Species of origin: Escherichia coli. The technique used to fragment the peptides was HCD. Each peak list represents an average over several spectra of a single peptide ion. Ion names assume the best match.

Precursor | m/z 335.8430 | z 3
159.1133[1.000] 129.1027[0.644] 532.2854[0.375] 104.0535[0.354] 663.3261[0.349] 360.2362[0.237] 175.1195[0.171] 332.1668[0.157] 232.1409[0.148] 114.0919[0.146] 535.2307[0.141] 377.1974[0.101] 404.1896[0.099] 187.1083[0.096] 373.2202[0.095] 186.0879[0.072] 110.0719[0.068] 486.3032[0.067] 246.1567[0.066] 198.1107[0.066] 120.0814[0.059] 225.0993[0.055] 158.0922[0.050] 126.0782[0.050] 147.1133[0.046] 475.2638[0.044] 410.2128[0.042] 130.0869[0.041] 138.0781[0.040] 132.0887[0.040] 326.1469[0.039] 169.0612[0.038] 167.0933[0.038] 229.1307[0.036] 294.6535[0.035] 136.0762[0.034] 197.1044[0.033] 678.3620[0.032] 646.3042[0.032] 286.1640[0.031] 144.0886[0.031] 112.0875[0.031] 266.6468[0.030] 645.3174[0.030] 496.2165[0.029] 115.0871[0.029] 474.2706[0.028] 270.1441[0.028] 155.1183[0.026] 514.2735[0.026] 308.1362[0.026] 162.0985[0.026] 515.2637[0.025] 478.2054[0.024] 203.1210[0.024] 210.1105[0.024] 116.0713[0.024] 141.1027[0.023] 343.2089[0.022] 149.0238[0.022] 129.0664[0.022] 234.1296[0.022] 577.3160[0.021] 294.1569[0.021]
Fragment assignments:
  147.1133 y1
  360.2362 y3
  475.2638 y4
  532.2854 y5
  266.6468 y5 2+
  663.3261 y6
  332.1668 y6 2+
  410.2128 y8 2+
  187.1083 b2
  129.1027 y1-H2O
  130.0869 y1-NH3
  229.1307 y4-H2O 2+
  514.2735 y5-H2O
  515.2637 y5-NH3
  645.3174 y6-H2O
  159.1133 a2
  104.0535 imm M
  112.0875 imm R-NH3
Rank 1: SVGVMGDGRK
Confidence in the match: 99%
Formula: C40H72N14O14S | Calculated monoisotopic mass: 1004.5073 Da | Bonds covered: 6 of 9 | Protein match: GMP synthase [glutamine-hydrolyzing] (guaA, P04079) | Position in protein: 456-465 | Organism: Escherichia coli | Residues whose order the peaks leave open: S1-V2, G3-V4, G8-R9